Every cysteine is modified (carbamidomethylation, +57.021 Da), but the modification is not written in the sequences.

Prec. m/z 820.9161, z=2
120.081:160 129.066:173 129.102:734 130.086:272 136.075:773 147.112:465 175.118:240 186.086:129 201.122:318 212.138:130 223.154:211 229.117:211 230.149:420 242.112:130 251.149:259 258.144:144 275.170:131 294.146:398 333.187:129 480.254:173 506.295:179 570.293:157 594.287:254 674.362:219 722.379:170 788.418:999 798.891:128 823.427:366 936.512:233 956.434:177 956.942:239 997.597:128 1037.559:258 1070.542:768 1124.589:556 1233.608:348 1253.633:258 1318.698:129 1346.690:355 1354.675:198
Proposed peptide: GAGTTESTLTEIFASR 90%
Calculated monoisotopic mass: 1639.8053 Da
Matched intensity: 26%
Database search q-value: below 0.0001
Organism: Sparus aurata
Neutral mass: 1639.818 Da
Order not shown by the fragments: G1-A2, E11-I12, A14-S15
Identified fragments:
1124.589 y10
823.427 y7
1037.559 y9
1253.633 y11
175.118 y1
936.512 y8
1354.675 y12
129.066 b2
480.254 y4
722.379 y6
120.081 imm(F)
186.086 b3
333.187 y3

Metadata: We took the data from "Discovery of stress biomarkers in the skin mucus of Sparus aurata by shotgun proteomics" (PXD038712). Sample: Sparus aurata. Experimental condition: material: skin mucus; treatment: repeated net-handling. Protein digestion was performed with trypsin. The instrument was Q Exactive.